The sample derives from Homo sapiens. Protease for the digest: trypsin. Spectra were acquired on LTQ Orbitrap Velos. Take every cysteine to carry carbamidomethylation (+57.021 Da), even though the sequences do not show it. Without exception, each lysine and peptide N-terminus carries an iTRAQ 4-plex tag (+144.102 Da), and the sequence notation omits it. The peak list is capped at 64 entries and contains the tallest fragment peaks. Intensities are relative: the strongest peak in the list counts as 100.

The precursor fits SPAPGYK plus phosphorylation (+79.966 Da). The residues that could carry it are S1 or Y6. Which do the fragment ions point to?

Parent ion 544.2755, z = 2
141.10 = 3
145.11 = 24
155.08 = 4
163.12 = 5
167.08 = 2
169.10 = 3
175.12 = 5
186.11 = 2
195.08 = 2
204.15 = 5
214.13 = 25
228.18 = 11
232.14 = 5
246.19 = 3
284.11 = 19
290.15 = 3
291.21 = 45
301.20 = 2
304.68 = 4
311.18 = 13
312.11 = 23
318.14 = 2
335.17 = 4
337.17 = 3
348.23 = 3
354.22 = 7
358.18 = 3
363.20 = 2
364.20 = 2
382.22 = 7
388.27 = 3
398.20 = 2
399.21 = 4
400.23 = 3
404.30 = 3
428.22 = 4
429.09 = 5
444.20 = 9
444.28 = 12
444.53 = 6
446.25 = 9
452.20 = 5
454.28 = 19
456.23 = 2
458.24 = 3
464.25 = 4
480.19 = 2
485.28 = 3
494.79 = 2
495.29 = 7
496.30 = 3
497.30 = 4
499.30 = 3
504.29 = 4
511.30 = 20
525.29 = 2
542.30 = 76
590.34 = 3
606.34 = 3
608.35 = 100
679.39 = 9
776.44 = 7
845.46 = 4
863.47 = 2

The site is S1: S(+79.97)PAPGYK. The site that agrees with b1 at 312.11, y3 at 511.30 and y4 at 608.35 is S1 and not Y6.

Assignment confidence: near certain
Fragment assignments:
608.35	y4
291.21	y1
145.11	tag ion
312.11	b1
511.30	y3
284.11	a1
454.28	y2
311.18	b2-H3PO4
679.39	y5
495.29	prec-H3PO4++
382.22	b3-H3PO4
776.44	y6
452.20	a3
155.08	int(PG)
304.68	y4++
590.34	y4-H2O
141.10	int(PA-CO)
169.10	int(PA)
318.14	int(PGY)
480.19	b3